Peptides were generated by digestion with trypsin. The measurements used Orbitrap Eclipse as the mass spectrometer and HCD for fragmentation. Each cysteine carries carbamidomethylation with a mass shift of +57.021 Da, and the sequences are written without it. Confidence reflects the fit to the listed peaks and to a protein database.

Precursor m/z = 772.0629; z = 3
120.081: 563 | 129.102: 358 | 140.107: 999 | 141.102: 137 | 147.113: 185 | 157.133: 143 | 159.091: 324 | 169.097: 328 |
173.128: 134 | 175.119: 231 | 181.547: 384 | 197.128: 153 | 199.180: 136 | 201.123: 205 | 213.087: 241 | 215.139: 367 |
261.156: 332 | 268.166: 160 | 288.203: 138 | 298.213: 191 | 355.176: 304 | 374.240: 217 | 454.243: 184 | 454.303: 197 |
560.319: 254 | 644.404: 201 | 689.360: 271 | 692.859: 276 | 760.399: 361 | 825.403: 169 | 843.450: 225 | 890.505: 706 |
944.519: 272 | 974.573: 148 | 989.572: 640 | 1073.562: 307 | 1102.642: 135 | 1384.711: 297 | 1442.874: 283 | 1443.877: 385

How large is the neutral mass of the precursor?
Neutral mass: 2313.167 Da; formula: (m/z − 1.00728) × 3.

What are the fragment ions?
{"147.11": "y1", "261.16": "y2", "374.24": "y3", "560.32": "y4", "689.36": "y5", "760.40": "y6", "944.52": "y7", "1073.56": "y8", "1384.71": "y11", "692.86": "y11²⁺", "129.10": "y1-H2O", "215.14": "a2", "355.18": "internal PAW", "454.24": "internal PAWV", "120.08": "immonium F", "159.09": "immonium W"}

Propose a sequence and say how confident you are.
- ELPAWVSFPDVEK(+56.03)AEWLNK: 90%

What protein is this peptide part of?
Extended synaptotagmin-1 (ESYT1, Q9BSJ8, Homo sapiens), residues 126 to 144.